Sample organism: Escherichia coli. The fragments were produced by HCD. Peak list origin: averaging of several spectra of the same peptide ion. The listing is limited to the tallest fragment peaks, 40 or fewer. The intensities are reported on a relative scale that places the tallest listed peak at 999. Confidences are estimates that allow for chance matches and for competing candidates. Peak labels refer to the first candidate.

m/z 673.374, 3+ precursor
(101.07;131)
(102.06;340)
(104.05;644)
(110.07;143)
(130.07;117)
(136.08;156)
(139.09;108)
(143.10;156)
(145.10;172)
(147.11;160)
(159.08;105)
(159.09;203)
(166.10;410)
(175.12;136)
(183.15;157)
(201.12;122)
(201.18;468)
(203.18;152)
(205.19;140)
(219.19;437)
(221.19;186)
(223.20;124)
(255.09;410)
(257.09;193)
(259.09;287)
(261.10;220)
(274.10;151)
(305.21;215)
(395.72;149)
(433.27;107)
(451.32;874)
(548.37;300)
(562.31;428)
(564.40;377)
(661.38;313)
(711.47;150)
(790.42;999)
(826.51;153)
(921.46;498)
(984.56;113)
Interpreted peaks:
immonium E: 102.06
immonium M: 104.05
internal SA: 159.08
internal LS: 201.12
internal SAD: 274.10
whole tag: 305.21
b2: 433.27
y1: 451.32
b3: 562.31
y2: 564.40
b4: 661.38
y3: 711.47
b5: 790.42
y4: 826.51
b6: 921.46
y6: 984.56
Candidate: [+304.2054]-GAEVEMLSADFLK[+304.2054] (prob. 99%)
Elemental formula: C76[13C]14H148N20[15N]2O27S
Calculated mass: 2017.1015 Da
Intensity explained: 52%
Cleavages seen: 10 of 12
Protein: Lipid-A-disaccharide synthase (lpxB, P10441)
Position in protein: 202-214
Order not shown by the fragments: G1-A2, S8-A9